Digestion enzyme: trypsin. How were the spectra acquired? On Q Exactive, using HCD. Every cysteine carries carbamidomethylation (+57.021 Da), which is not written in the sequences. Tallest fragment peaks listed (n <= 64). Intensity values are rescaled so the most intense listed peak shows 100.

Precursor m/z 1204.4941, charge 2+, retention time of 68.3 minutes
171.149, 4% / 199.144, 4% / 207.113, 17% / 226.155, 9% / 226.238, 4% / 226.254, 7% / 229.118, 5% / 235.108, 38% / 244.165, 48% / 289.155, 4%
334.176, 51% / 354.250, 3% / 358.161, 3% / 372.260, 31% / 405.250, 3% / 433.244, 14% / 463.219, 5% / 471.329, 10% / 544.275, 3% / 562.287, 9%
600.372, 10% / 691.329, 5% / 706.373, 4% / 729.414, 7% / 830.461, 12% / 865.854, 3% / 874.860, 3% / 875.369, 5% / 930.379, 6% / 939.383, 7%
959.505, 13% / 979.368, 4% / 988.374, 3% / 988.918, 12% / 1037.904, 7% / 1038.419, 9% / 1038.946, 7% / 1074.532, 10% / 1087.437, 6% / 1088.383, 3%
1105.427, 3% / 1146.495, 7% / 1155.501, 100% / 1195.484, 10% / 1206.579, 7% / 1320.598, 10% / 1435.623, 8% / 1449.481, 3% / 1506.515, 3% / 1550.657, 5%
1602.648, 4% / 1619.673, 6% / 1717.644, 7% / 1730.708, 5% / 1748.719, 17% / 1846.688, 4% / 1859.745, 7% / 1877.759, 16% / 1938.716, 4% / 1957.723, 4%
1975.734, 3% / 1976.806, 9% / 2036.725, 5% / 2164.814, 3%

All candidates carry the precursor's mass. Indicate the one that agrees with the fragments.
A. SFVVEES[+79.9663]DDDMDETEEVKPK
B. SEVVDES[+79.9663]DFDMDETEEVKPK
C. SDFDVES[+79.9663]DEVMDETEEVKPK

Selected: A, SFVVEES[+79.9663]DDDMDETEEVKPK.

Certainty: 99%
Labelled peaks: {"internal VV-CO": 171.15, "internal VV": 199.14, "a2+": 207.11, "y2-H2O+": 226.16, "internal VE": 229.12, "b2+": 235.11, "y2+": 244.17, "b3+": 334.18, "y3-H2O+": 354.25, "internal VEE": 358.16, "y3+": 372.26, "a4+": 405.25, "b4+": 433.24, "y4+": 471.33, "b5-H2O+": 544.28, "b5+": 562.29, "y5+": 600.37, "b6+": 691.33, "y6+": 729.41, "y7+": 830.46, "y15-H3PO4++": 874.86, "y15-H3PO4++ iso1": 875.37, "y16-H3PO4++": 939.38, "y8+": 959.51, "y16-H2O++": 979.37, "y16++": 988.37, "y17-H3PO4++": 988.92, "y17++": 1037.90, "y9+": 1074.53, "y18++": 1087.44, "b9+": 1088.38, "b10-H3PO4+": 1105.43, "parent-H3PO4++": 1155.50, "parent-H2O++": 1195.48, "y11+": 1320.60, "y12+": 1435.62, "b12+": 1449.48, "y13+": 1550.66, "y14-H3PO4+": 1619.67, "y14+": 1717.64, "y15-H3PO4+": 1748.72, "y15+": 1846.69, "y16-H3PO4+": 1877.76, "y16-H2O+": 1957.72, "y16+": 1975.73, "b17+": 2036.73, "b18+": 2164.81}